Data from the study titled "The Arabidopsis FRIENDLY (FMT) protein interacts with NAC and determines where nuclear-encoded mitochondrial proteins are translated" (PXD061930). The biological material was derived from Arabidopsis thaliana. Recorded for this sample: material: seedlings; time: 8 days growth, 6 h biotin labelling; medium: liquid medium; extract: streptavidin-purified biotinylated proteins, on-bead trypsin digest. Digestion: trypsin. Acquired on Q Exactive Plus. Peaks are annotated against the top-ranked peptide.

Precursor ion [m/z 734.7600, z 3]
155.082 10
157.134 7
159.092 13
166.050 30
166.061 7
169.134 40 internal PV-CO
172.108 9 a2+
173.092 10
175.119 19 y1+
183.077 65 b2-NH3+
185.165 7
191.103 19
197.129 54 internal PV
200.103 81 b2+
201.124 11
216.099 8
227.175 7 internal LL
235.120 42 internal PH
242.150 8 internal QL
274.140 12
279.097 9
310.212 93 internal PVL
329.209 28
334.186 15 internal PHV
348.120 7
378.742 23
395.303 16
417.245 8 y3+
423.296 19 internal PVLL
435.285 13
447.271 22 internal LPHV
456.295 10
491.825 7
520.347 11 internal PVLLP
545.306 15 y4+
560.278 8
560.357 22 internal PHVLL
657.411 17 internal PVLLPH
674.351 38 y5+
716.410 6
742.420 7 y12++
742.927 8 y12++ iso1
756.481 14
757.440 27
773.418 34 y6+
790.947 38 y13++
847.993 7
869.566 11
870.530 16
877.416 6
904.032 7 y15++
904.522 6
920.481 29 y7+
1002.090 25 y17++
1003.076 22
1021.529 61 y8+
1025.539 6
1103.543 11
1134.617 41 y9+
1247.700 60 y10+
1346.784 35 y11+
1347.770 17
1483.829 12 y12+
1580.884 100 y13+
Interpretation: AQPVLLPHVLLTFVEQLER
How sure: confident
Mods: none | Molecular formula: C103H168N26O27 | Calculated monoisotopic mass: 2201.2572 Da | Explained intensity: 72% | Bond coverage: 14 of 18 | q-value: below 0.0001 | Precursor neutral mass: 2201.258 Da